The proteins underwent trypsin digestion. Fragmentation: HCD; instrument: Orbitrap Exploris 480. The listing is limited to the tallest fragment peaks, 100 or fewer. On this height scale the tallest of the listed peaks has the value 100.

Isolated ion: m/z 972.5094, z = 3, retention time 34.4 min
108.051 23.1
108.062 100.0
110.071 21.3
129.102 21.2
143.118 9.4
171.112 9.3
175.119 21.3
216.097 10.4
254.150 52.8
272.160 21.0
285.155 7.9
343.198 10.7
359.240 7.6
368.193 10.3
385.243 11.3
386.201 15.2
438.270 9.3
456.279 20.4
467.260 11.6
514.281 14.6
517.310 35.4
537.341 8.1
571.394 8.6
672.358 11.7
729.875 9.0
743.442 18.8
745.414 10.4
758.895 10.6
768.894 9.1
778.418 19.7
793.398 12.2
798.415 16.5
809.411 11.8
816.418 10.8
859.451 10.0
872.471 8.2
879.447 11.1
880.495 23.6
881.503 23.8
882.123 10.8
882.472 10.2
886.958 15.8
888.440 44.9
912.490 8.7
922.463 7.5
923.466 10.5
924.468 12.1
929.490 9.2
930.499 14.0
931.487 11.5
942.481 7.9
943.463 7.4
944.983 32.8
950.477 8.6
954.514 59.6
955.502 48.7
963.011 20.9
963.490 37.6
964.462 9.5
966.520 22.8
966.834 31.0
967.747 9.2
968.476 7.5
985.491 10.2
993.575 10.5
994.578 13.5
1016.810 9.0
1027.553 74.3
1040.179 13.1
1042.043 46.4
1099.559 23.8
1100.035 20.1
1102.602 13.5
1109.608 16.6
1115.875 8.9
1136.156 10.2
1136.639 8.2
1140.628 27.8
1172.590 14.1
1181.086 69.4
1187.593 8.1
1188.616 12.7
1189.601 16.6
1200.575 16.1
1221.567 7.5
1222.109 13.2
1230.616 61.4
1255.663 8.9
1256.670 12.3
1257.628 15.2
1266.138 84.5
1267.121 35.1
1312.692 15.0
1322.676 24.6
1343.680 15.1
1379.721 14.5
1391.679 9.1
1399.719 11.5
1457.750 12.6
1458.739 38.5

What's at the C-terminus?
Arginine (R)

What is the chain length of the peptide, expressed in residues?
Residues: 27.

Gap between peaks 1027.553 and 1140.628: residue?
The gap equals 113.075 and corresponds to leucine or isoleucine (L/I), which has a residue mass of 113.084.

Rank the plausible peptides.
GTLLAVYDIRYNHSGDLPANIDVGVSR - 99%

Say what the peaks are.
175.119 -> y1, 517.310 -> y5, 745.414 -> y7, 859.451 -> y8, 930.499 -> y9, 1027.553 -> y10, 514.281 -> y10^2, 1140.628 -> y11, 1255.663 -> y12, 1312.692 -> y13, 1399.719 -> y14, 768.894 -> y15^2, 985.491 -> y18^2, 1042.043 -> y19^2, 1099.559 -> y20^2, 1181.086 -> y21^2, 1230.616 -> y22^2, 1266.138 -> y23^2, 1322.676 -> y24^2, 882.123 -> y24^3, 272.160 -> b3, 385.243 -> b4, 456.279 -> b5, 1379.721 -> b12, 758.895 -> b13^2, 888.440 -> b16^2, 944.983 -> b17^2, 912.490 -> y9-18, 1172.590 -> y21-17^2, 1222.109 -> y22-17^2, 1257.628 -> y23-17^2, 254.150 -> b3-18, 438.270 -> b5-18, 537.341 -> b6-18, 793.398 -> b14-18^2, 879.447 -> b16-18^2, 966.520 -> precursor-18^3, 966.834 -> precursor-17^3, 143.118 -> internal AV-28, 171.112 -> internal AV, 343.198 -> internal VGVS, 110.071 -> imm. H, 1256.670 -> y12 M+1